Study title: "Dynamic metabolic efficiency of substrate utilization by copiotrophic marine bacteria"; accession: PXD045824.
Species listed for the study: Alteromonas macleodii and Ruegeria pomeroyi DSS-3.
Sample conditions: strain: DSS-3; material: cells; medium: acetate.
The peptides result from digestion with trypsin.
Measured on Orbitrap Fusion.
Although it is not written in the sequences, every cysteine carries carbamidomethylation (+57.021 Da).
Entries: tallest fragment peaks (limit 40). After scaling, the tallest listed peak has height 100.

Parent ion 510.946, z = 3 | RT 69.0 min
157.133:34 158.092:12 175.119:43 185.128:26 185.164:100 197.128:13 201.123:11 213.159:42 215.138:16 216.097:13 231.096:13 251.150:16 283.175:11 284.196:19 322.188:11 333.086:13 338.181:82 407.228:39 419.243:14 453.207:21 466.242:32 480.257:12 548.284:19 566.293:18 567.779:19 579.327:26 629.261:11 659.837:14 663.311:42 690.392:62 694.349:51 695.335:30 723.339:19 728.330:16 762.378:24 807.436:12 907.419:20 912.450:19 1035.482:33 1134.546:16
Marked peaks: 407.228: y3, 907.419: y8, 1035.482: y10, 1134.546: y11, 567.779: y11 2+, 659.837: y13 2+, 213.159: b2, 284.196: b3, 185.164: a2
Proposed peptide: LVAIVGAGGDRDPYK
P(correct): 90%
Modifications: none | Matched intensity: 29% | Cleavages seen: 6 of 14 | Protein: UDP-N-acetylmuramoyl-L-alanyl-D-glutamate--2,6-diaminopimelate ligase (murE, Q5LU76) | Residues: 377-391 | Measured neutral mass: 1529.816 Da | Residues the ladder does not order: L1-V2, G6-A7, G8-D12, P13-K15